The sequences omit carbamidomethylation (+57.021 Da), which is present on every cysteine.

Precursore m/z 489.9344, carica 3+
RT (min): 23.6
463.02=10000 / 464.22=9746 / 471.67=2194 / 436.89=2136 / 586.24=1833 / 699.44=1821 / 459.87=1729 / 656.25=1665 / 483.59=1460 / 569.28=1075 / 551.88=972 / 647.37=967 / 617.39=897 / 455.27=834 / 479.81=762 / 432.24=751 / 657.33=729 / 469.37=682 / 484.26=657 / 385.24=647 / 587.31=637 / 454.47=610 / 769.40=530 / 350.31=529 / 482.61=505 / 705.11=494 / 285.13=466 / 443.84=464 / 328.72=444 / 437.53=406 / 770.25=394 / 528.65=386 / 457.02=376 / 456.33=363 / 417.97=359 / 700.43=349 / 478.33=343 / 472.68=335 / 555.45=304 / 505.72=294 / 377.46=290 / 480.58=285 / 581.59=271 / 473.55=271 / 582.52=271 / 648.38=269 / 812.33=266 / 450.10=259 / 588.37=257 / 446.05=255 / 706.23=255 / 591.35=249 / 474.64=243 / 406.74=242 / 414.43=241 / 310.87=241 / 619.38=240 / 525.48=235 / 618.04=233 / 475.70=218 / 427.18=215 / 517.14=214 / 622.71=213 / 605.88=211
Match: no peptide assigned
Neutral mass: 1466.781 Da

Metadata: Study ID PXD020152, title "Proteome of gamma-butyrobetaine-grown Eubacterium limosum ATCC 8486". Organism of origin: Eubacterium limosum. The sample: strain: ATCC 8486; genome: CP019962.1; material: cells; treatment: gamma-butyrobetaine as growth substrate; dose: 50 mM; medium: defined anaerobic low salt medium. Protease for the digest: trypsin. Run on Orbitrap Fusion. MS2 resolution: low (0.5 m/z tolerance).